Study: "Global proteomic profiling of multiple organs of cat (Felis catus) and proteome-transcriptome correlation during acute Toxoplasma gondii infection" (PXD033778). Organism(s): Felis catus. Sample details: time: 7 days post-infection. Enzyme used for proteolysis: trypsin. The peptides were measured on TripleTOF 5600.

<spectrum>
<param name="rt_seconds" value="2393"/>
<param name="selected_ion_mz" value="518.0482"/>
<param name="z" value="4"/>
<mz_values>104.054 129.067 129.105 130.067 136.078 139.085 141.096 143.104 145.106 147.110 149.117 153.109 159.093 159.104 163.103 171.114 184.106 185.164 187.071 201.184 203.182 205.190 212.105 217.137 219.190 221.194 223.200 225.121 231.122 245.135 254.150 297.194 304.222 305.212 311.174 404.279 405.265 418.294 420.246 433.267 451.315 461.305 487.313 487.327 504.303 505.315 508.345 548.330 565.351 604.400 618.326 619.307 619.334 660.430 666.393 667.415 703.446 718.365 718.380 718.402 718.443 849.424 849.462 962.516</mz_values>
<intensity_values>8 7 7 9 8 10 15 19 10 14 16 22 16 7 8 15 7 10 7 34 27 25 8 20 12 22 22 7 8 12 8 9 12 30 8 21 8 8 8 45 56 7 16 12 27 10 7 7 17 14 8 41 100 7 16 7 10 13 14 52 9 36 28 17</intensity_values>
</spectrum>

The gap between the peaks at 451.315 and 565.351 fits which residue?
The separation is 114.036, consistent with asparagine (N) at residue mass 114.043.

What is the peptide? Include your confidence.
1. (itraq8)-QADVMIVAGTLTNK(itraq8)	high

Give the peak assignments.
104.05 [M immonium]; 433.27 [b(1)]; 451.32 [y(1)]; 504.30 [b(2)]; 548.33 [y(2)-NH3]; 565.35 [y(2)]; 619.33 [b(3)]; 666.39 [y(3)]; 718.40 [b(4)]; 849.42 [b(5)]; 962.52 [b(6)]

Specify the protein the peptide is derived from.
NADH dehydrogenase [ubiquinone] iron-sulfur protein 7, mitochondrial (NDUFS7, A0ABI8A0B3), residues 119 to 132.

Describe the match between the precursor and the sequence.
The mass error is -8.4 ppm, as the calculated m/z is 518.0526.

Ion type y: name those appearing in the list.
y1, y2 and y3.